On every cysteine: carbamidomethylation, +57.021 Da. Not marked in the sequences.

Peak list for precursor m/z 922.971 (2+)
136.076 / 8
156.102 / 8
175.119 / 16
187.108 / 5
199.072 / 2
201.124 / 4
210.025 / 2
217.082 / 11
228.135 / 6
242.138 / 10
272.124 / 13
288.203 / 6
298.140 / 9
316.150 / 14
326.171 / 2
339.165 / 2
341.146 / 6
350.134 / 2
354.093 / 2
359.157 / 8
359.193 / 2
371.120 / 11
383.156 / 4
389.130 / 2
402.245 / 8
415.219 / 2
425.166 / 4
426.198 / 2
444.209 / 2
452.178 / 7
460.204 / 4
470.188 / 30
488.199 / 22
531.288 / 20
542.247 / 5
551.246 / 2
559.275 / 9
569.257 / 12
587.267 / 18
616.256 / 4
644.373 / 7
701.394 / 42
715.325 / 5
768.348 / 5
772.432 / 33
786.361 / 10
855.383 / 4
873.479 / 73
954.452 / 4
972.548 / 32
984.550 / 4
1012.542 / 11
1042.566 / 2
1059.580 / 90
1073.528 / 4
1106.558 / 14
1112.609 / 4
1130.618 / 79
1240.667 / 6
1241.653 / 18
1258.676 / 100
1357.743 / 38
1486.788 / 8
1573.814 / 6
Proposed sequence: GDVSEVQASVTAGIENIR (firm)
Monoisotopic mass: 1843.9276 Da; Intensity explained: 87%; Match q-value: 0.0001; Order taken from the database: G1-V3
Ion assignments: 175.119 y1 | 288.203 y2 | 402.245 y3 | 531.288 y4 | 644.373 y5 | 701.394 y6 | 772.432 y7 | 873.479 y8 | 972.548 y9 | 1059.580 y10 | 1130.618 y11 | 1258.676 y12 | 1357.743 y13 | 1486.788 y14 | 1573.814 y15 | 272.124 b3 | 359.157 b4 | 488.199 b5 | 587.267 b6 | 715.325 b7 | 786.361 b8 | 1112.609 y11-H2O | 1240.667 y12-H2O | 1241.653 y12-NH3 | 341.146 b4-H2O | 470.188 b5-H2O | 569.257 b6-H2O | 768.348 b8-H2O | 855.383 b9-H2O | 954.452 b10-H2O | 460.204 a5 | 559.275 a6 | 187.108 int VS | 199.072 int SE-H2O | 201.124 int VT | 217.082 int SE | 228.135 int VQ | 298.140 int VSE-H2O | 316.150 int VSE | 359.193 int ASVT | 415.219 int VSEV | 444.209 int SEVQ

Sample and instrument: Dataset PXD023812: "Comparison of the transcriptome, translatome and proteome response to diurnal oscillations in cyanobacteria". The sample analysed here came from Synechocystis sp. PCC 6803 substr. GT-I. Sample details: strain: PCC 6803 substrain GT-I; material: cells; medium: BG-11; setting: turbidostat photobioreactor, artificial day-night light regime, 7% CO2. Digestion of the proteins employed trypsin. The fragmentation method was HCD, and the measurements were made on Q Exactive HF.